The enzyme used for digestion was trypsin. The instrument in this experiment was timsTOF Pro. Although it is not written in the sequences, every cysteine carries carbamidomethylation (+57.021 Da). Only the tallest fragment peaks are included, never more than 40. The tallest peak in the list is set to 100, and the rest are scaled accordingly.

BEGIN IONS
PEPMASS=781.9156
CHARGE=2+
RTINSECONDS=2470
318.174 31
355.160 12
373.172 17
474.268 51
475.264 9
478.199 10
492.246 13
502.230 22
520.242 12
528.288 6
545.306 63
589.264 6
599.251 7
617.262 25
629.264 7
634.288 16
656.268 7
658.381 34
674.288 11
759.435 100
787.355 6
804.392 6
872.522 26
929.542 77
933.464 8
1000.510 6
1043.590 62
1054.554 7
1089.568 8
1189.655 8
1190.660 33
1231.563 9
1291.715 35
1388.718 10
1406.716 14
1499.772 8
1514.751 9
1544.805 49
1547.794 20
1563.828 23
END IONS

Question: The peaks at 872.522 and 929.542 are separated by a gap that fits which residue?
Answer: Gap of 57.020 observed, consistent with residue mass 57.021 for glycine (G).

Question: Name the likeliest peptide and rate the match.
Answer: GVDTFNGLTLAGVGNK
Probability: 99%

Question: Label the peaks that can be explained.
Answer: {"y8+": 759.435, "y10+": 929.542, "y6+": 545.306, "y11+": 1043.590, "y5+": 474.268, "y13+": 1291.715, "y7+": 658.381, "y12+": 1190.660, "y3+": 318.174, "y9+": 872.522, "b6-NH3+": 617.262, "b5-H2O+": 502.230, "b4+": 373.172, "b6+": 634.288, "y14+": 1406.716, "a5+": 492.246, "b5+": 520.242, "b4-H2O+": 355.160, "b7-NH3+": 674.288, "y14-H2O+": 1388.718, "b11+": 1089.568, "b8+": 804.392, "y6-NH3+": 528.288, "b8-NH3+": 787.355, "b10-H2O+": 1000.510}

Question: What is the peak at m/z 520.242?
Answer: m/z 520.242 = b5+; the first 5 residues (GVDTF), charge 1+.

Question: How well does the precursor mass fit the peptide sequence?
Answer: Against the calculated m/z of 781.9123, the error is +4.2 ppm.